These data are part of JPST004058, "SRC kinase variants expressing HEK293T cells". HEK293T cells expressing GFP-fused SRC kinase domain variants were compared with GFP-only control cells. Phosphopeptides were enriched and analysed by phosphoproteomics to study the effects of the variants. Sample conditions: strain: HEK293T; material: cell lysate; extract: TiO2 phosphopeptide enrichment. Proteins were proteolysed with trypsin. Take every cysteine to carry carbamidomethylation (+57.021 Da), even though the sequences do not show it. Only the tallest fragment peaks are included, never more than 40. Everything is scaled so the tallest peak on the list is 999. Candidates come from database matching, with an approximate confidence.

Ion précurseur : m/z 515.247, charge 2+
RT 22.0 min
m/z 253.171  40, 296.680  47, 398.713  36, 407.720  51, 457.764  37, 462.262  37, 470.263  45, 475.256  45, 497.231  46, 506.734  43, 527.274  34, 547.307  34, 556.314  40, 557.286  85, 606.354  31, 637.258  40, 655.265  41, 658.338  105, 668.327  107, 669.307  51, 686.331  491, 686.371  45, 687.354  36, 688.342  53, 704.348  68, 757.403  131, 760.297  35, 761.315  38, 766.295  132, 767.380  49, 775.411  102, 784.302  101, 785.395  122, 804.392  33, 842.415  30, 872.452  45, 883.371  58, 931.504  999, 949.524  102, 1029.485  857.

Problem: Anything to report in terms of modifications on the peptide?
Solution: Affirmative: phosphorylation on S3.

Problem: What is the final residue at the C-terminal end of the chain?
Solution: Residue: lysine (K).

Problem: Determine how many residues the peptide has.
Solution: Its length is 8 residues.

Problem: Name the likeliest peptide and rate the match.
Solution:
- RLS(+79.97)MSEVK (confidence 0.98)

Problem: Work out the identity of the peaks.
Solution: 253.17 = b2-NH3 | 462.26 = y4 | 470.26 = b4-H3PO4 | 506.73 = precursor-NH3^2+ | 557.29 = b5-H3PO4 | 637.26 = b5-H2O | 655.27 = b5 | 686.33 = b6-H3PO4 | 760.30 = y6 | 766.30 = b6-H2O | 775.41 = y7-H3PO4 | 784.30 = b6 | 785.40 = b7-H3PO4 | 883.37 = b7 | 1029.49 = precursor